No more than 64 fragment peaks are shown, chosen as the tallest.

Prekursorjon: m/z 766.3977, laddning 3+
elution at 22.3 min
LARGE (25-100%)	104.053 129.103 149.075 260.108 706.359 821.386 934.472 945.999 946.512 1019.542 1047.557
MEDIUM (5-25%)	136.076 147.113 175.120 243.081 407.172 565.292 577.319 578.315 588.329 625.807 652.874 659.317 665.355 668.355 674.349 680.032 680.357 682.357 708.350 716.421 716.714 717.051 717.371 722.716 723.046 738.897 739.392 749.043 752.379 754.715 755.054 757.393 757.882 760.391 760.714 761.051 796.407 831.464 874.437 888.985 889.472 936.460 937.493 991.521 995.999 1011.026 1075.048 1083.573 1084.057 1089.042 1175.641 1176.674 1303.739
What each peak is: 175.120 [y1 +R] | 577.319 [y5] | 706.359 [y6 +E] | 821.386 [y7 +D] | 934.472 [y8 +L] | 1047.557 [y9 +L] | 1175.641 [y10 +K] | 588.329 [y10^2+] | 1303.739 [y11 +K] | 716.421 [y12^2+ +K] | 831.464 [y14^2+ +TE] | 888.985 [y15^2+ +D] | 945.999 [y16^2+ +N] | 1019.542 [y17^2+ +F] | 680.032 [y17^3+] | 1083.573 [y18^2+ +Q] | 722.716 [y18^3+] | 260.108 [b2 +MQ] | 407.172 [b3 +F] | 625.807 [b10^2+] | 682.357 [b11^2+ +L] | 738.897 [b12^2+ +L] | 796.407 [b13^2+ +D] | 937.493 [y16-17^2+] | 1011.026 [y17-17^2+] | 1075.048 [y18-17^2+] | 243.081 [b2-17] | 760.391 [prec-18^3+] | 760.714 [prec-17^3+] | 104.053 [immonium M] | 723.046 [y18^3+ iso1] | 761.051 [prec-17^3+ iso1]
Match: MQFNDTEKKKLLDEGMLTR 99%
Modified residues: none
Precursor mass error: +6.8 ppm
Intensity explained: 62%
Bond coverage: 14 of 18
Residues the ladder does not order: T6-E7, G15-T18

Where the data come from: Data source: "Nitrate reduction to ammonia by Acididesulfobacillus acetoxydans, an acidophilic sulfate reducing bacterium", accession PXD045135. The origin of the sample is Acididesulfobacillus acetoxydans. Sample details: strain: DSM 29876; material: cells; medium: anoxic basal medium with glycerol and yeast extract; time: mid-exponential phase; treatment: nitrate as electron acceptor (20 mM nitrate). Proteins were digested with trypsin. The fragmentation method was HCD, and the measurements were made on Orbitrap Exploris 480.